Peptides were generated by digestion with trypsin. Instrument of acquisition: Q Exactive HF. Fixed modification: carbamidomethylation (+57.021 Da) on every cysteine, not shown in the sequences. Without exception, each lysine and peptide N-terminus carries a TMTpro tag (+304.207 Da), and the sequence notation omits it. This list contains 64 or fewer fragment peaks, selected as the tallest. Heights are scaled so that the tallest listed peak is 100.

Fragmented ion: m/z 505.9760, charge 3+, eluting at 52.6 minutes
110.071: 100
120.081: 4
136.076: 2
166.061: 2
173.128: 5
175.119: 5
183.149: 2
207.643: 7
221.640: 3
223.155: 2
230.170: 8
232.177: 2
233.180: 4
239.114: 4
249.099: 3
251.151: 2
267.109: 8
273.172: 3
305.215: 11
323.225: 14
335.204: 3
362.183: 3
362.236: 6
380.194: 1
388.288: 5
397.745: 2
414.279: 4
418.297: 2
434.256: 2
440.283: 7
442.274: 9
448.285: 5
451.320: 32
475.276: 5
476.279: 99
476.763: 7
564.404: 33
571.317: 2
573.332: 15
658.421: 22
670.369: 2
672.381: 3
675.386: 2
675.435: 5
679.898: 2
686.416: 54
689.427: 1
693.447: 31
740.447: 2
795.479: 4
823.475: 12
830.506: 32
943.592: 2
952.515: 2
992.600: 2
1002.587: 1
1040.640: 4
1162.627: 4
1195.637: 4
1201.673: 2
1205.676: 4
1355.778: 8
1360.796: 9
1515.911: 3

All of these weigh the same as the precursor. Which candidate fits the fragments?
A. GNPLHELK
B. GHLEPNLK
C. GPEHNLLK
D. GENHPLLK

Option A. Matched b and y ions stand at 13 for A, 5 for B, 5 for C and 5 for D.

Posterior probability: 0.99
Matched peaks: 110.07 immonium H; 223.16 internal LH-CO; 239.11 internal HE-CO; 249.10 internal HE-H2O; 251.15 internal LH; 267.11 internal HE; 305.22 intact tag; 362.18 internal LHE-H2O; 362.24 b1; 380.19 internal LHE; 448.29 a2; 451.32 y1; 476.28 b2; 476.76 b6(2+); 564.40 y2; 573.33 b3; 658.42 a4; 675.44 y3-H2O; 686.42 b4; 693.45 y3; 795.48 a5; 823.48 b5; 830.51 y4; 943.59 y5; 952.52 b6; 1040.64 y6; 1515.91 precursor